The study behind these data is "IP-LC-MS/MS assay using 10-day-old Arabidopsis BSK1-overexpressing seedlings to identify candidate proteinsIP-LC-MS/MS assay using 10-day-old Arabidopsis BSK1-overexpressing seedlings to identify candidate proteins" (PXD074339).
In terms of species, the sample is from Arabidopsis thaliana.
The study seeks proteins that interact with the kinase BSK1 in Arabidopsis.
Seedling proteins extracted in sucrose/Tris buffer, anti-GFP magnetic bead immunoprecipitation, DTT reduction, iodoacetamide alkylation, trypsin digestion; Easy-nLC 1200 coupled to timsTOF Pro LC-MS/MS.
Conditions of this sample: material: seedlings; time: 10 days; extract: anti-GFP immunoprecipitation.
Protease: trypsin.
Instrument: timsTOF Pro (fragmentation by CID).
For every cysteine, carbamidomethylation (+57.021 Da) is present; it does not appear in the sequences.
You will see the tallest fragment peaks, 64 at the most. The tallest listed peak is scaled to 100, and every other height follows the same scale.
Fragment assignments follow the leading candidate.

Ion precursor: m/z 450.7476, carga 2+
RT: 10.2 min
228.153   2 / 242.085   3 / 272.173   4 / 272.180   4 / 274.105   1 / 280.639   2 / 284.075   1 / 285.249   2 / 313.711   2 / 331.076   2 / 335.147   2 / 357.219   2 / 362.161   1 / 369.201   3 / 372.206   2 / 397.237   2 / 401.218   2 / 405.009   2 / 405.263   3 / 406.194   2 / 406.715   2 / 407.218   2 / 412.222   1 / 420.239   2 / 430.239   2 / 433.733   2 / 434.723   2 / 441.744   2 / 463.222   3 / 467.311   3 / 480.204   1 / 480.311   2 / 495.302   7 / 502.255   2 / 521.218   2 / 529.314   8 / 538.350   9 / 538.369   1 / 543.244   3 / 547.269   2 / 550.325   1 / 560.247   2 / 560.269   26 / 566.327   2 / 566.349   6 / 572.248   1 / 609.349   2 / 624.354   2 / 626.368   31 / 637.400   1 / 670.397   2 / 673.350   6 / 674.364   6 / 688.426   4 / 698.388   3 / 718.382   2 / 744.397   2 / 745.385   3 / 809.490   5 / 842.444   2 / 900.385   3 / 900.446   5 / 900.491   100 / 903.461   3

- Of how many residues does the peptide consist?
  Its length is 8 residues.

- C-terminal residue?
  The residue is arginine (R).

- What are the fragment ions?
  {"900.491": "prec", "560.269": "y5", "538.350": "a6", "495.302": "b5", "673.350": "y6", "566.349": "b6", "543.244": "y5-NH3", "463.222": "y4", "335.147": "y2", "280.639": "y5++", "228.153": "b2", "441.744": "prec-H2O++", "407.218": "y7-NH3++ 13C", "406.194": "y3", "406.715": "y7-NH3++"}

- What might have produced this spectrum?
  1. ARLPGACR | good, 90%

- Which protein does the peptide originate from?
  Non-specific lipid-transfer protein 5 (LTP5, Q9XFS7), residues 94 to 101.

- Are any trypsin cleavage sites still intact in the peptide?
  1 altogether: after R2.

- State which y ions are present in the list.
  y2, y3, y4, y5 and y6.

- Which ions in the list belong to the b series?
  b2, b5 and b6.